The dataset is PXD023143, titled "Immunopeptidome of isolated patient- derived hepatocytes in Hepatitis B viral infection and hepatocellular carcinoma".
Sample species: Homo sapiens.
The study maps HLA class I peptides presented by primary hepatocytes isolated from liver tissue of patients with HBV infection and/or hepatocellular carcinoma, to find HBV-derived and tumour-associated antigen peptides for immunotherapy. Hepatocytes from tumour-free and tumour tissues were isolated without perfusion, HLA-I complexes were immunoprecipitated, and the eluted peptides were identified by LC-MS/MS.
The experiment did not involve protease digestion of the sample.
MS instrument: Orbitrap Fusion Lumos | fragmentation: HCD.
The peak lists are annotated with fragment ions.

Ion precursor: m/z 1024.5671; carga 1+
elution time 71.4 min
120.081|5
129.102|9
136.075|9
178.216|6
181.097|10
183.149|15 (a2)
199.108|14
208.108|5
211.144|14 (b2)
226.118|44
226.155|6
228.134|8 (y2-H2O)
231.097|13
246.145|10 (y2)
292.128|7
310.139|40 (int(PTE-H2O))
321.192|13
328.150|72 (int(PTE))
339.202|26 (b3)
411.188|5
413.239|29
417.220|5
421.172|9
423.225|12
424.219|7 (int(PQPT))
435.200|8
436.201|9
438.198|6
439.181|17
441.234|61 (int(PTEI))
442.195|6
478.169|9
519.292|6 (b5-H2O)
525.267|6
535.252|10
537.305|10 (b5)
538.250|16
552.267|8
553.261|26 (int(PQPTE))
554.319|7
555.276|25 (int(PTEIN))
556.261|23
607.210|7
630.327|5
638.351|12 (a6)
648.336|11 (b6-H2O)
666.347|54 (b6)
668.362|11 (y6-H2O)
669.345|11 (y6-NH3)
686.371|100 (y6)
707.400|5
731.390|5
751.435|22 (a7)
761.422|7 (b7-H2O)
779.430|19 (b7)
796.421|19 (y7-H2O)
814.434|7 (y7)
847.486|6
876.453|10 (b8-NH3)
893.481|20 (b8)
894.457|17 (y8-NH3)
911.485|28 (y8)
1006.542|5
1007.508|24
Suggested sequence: LPQPTEINL - confident
PTMs: none; Chemical formula: C46H77N11O15; Calculated mass: 1023.5601 Da; Source protein: Peptide chain release factor 1-like, mitochondrial (MTRF1L, Q9UGC7); Protein's organism: Homo sapiens; Neutral mass: 1023.560 Da; Stretches of unproven order: P4-T5